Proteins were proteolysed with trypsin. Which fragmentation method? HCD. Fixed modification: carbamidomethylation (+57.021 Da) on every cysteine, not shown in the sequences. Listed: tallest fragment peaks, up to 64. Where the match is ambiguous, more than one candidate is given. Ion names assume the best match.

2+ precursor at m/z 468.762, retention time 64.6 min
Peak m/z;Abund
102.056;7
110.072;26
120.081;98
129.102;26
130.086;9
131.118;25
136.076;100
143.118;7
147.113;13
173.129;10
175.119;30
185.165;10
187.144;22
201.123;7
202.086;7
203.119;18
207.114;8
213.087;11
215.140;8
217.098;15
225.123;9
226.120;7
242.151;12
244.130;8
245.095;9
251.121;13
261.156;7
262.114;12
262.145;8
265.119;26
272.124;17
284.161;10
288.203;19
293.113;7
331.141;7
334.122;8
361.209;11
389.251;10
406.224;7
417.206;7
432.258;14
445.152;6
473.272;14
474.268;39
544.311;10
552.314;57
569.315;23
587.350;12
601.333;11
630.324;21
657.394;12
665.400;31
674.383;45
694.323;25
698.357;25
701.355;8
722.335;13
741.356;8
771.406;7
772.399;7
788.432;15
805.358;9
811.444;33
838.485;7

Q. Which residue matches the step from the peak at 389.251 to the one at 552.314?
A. Subtraction gives 163.063, which matches the residue mass of tyrosine (Y) (163.063).

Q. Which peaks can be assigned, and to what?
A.
* 175.119 = y1 +R
* 389.251 = y3 +IT
* 552.314 = y4 +Y
* 665.400 = y5 +I
* 272.124 = b3 +GDV
* 244.130 = a3
* 136.076 = imm. Y

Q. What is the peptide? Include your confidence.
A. GDVIYITR
Confidence in the match: firm
Other contenders: none found

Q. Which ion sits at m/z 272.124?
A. m/z 272.124 is identified as b3, representing the first 3 residues (GDV), charge 1+.

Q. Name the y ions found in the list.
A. y1, y3, y4 and y5.

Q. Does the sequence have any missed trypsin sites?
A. The peptide contains none.